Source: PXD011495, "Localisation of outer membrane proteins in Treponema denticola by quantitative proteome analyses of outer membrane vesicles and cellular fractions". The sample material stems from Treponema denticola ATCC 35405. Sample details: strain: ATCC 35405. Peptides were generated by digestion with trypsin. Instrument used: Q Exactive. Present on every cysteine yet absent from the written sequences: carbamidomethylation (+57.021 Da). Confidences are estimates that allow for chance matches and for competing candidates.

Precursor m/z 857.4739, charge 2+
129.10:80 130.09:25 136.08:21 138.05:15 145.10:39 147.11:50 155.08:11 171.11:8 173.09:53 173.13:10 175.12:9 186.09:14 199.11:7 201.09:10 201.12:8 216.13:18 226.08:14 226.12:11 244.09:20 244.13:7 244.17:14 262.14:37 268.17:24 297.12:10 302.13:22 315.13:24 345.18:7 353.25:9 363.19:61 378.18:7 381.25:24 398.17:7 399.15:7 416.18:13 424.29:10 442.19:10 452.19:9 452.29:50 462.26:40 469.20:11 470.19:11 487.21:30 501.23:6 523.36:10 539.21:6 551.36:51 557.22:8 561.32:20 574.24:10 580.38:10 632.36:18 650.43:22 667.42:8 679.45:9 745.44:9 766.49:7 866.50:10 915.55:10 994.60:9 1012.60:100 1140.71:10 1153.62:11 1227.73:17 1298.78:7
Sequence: TAENASKPGLLAVVTDK
Confidence in the match: very strong, 99%
Elemental formula: C74H128N20O26 | Calculated monoisotopic mass: 1712.9309 Da | Precursor mass error: +1.4 ppm | Explained intensity: 83% | Cleavages seen: 14 of 16 | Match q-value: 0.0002 | Neutral mass: 1712.933 Da
Assignments: 129.10 (y1-H2O); 130.09 (y1-NH3); 145.10 (a2); 147.11 (y1); 155.08 (b2-H2O); 171.11 (int GL); 173.09 (b2); 173.13 (int VT-CO); 186.09 (int NA); 201.09 (int AE); 201.12 (int VT); 216.13 (int SK); 226.08 (int EN-H2O); 244.09 (int EN); 244.13 (y2-H2O); 262.14 (y2); 268.17 (int PGL); 297.12 (int AEN-H2O); 302.13 (b3); 315.13 (int AEN); 345.18 (y3-H2O); 363.19 (y3); 381.25 (int PGLL); 398.17 (b4-H2O); 399.15 (b4-NH3); 416.18 (b4); 452.29 (int PGLLA); 462.26 (y4); 469.20 (b5-H2O); 470.19 (b5-NH3); 487.21 (b5); 551.36 (int PGLLAV); 557.22 (b6-NH3); 561.32 (y5); 574.24 (b6); 632.36 (y6); 745.44 (y7); 915.55 (y9); 994.60 (y10-H2O); 1012.60 (y10); 1140.71 (y11); 1153.62 (b12); 1227.73 (y12); 1298.78 (y13)